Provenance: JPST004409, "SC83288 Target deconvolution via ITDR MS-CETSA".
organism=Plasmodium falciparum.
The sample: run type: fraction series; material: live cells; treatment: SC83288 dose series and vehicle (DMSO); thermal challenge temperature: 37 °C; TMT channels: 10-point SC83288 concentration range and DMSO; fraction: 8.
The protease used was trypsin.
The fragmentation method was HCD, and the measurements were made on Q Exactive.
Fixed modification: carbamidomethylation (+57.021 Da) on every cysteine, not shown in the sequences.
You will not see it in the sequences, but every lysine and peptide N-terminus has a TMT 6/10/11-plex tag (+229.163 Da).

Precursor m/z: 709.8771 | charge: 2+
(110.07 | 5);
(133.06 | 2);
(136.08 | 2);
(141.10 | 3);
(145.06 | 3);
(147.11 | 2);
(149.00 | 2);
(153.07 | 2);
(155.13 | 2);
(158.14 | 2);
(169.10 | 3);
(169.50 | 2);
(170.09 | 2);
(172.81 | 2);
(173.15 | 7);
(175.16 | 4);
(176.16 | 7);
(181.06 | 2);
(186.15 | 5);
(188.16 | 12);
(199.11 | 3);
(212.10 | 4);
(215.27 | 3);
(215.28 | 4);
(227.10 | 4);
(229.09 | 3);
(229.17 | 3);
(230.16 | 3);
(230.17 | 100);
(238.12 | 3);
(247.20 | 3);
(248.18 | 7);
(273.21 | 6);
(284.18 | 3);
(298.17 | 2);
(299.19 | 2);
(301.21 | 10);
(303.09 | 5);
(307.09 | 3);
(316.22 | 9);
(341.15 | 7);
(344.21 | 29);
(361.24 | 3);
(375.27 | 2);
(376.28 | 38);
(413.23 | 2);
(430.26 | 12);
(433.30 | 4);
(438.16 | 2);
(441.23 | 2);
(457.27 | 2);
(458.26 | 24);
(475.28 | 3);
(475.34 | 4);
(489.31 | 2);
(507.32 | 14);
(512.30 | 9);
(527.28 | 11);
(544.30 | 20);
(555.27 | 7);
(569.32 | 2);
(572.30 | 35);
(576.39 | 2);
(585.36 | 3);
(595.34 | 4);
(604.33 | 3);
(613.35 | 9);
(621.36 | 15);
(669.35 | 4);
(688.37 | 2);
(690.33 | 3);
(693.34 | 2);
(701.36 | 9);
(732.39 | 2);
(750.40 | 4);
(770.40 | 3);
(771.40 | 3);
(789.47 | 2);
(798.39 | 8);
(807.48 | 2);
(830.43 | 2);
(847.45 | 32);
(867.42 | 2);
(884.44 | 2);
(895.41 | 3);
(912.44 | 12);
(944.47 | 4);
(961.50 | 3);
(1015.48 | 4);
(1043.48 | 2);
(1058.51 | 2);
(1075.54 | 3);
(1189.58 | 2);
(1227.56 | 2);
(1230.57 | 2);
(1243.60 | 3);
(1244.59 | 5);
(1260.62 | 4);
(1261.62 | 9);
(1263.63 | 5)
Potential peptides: {"NNNPENMK": 0.99}
Modified residues: only the fixed ones | Calculated mass: 1417.7389 Da | Error: +0.5 ppm | Matched intensity: 65% | Cleavages seen: 7 of 7 | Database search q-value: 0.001 | Protein match: RNA helicase (A7U5X1) | Position in protein: 150-157 | Taxon: Plasmodium falciparum | Observed mass: 1417.740 Da | Order taken from the database: none
Peak identities: y1 +K 376.28, y2 +M 507.32, y3 +N 621.36, y4 +E 750.40, y5 +P 847.45, y6 +N 961.50, y7 +N 1075.54, b1 +N 344.21, b2 +N 458.26, b3 +N 572.30, b4 +P 669.35, b5 +E 798.39, b6 +N 912.44, b7 +M 1043.48, y2-H2O 489.31, y3-NH3 604.33, y4-H2O 732.39, y5-NH3 830.43, y6-NH3 944.47, y7-NH3 1058.51, b2-NH3 441.23, b3-NH3 555.27, b6-NH3 895.41, a1 316.22, a2 430.26, a3 544.30, a5 770.40, a6 884.44, a7 1015.48, precursor-NH3^2 701.36, PE-CO internal 199.11, NP internal 212.10, PE internal 227.10, NN internal 229.09, NPE internal 341.15, cleaved tag 230.17